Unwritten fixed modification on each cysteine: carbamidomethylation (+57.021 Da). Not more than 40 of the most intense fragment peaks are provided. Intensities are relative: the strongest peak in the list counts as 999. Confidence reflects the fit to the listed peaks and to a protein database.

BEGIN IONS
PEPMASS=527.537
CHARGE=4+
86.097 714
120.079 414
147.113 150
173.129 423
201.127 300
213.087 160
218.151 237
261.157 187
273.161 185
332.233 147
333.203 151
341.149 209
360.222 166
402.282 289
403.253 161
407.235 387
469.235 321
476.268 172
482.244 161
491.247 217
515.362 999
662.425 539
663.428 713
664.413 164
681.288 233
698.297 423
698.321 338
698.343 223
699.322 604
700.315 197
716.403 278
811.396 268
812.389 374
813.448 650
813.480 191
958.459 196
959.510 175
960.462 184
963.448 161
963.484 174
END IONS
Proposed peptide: TVPLAGHVGFDSLPDQLVNK
Chance of being right: 90%
PTMs: none; Calculated mass: 2106.1110 Da; Matched intensity: 29%; Taxon: Homo sapiens; Order not fixed by the main ion series: T1-V2, P3-L13, D15-L17
Ion assignments:
  86.097 immonium L/I
  120.079 immonium F
  147.113 y1
  173.129 a2
  201.127 b2
  261.157 y2
  341.149 int PDQ
  360.222 y3
  716.403 y6
  813.448 y7

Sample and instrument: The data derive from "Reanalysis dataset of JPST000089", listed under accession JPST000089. The sample derives from Homo sapiens. The sample: strain: TIG-120; material: dermal fibroblast cells. Proteins were subjected to digestion with trypsin. Source instrument: TripleTOF 5600.